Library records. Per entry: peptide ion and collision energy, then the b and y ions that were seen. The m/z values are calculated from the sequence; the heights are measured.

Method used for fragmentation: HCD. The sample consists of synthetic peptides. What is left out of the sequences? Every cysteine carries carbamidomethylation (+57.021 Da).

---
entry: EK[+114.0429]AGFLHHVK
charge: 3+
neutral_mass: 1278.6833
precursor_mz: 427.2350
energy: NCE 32
peaks:
  520.299: 100  # y4
  383.240: 74  # y3
  454.759: 64  # y8 2+
  147.113: 55  # y1
  419.240: 40  # y7 2+
  246.181: 35  # y2
  633.383: 35  # y5
  260.653: 30  # y4 2+
  837.473: 26  # y7
  908.510: 23  # y8
  317.195: 20  # y5 2+
  390.729: 14  # y6 2+
  443.225: 6  # b3
  372.188: 5  # b2
  647.315: 5  # b5
  897.458: 5  # b7
  192.124: 3  # y3 2+

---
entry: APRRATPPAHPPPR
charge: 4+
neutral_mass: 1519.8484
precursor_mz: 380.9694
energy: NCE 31
peaks:
  459.767: 100  # b9 2+
  466.277: 75  # y4
  233.642: 71  # y4 2+
  369.224: 64  # y3
  528.297: 40  # b10 2+
  424.248: 17  # b8 2+
  272.172: 16  # y2
  175.119: 15  # y1
  185.116: 9  # y3 2+
  327.196: 6  # b6 2+
  918.527: 5  # b9
  434.743: 4  # y8 2+
  352.533: 3  # b10 3+
  302.172: 2  # y5 2+
  375.722: 2  # b7 2+
  386.217: 2  # y7 2+
  241.153: 1  # b4 2+
  847.490: 1  # b8

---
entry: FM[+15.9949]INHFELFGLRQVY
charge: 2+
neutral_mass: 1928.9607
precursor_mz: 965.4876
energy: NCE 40
peaks:
  295.111: 100  # b2
  1271.678: 75  # y10
  1124.610: 63  # y9
  995.567: 49  # y8
  735.415: 45  # y6
  882.483: 45  # y7
  1408.737: 27  # y11
  565.309: 22  # y4
  1522.780: 18  # y12
  182.081: 17  # y1
  408.195: 11  # b3
  678.393: 9  # y5
  659.297: 7  # b5
  704.872: 7  # y11 2+
  409.208: 6  # y3
  1635.864: 6  # y13
  522.238: 5  # b4
  281.150: 4  # y2
  761.894: 4  # y12 2+
  935.408: 4  # b7
  806.365: 3  # b6
  1048.492: 2  # b8

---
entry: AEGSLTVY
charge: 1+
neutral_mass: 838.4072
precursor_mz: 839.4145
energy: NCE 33
peaks:
  201.087: 100  # b2
  345.140: 88  # b4
  258.108: 82  # b3
  281.150: 54  # y2
  559.272: 47  # b6
  182.081: 25  # y1
  458.225: 25  # b5
  658.341: 16  # b7

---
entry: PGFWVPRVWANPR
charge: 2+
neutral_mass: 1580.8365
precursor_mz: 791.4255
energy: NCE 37
peaks:
  302.150: 100  # b3
  155.081: 67  # b2
  488.229: 57  # b4
  1310.679: 43  # b11
  272.172: 38  # y2
  175.119: 33  # y1
  587.298: 29  # b5
  498.280: 24  # y8 2+
  995.553: 19  # y8
  643.331: 14  # y5
  742.399: 14  # y6
  457.252: 10  # y4
  547.815: 10  # y9 2+
  742.899: 10  # y12 2+
  840.452: 10  # b7
  1196.636: 10  # b10
  1407.732: 10  # b12
  386.215: 5  # y3
  640.854: 5  # y10 2+
  939.520: 5  # b8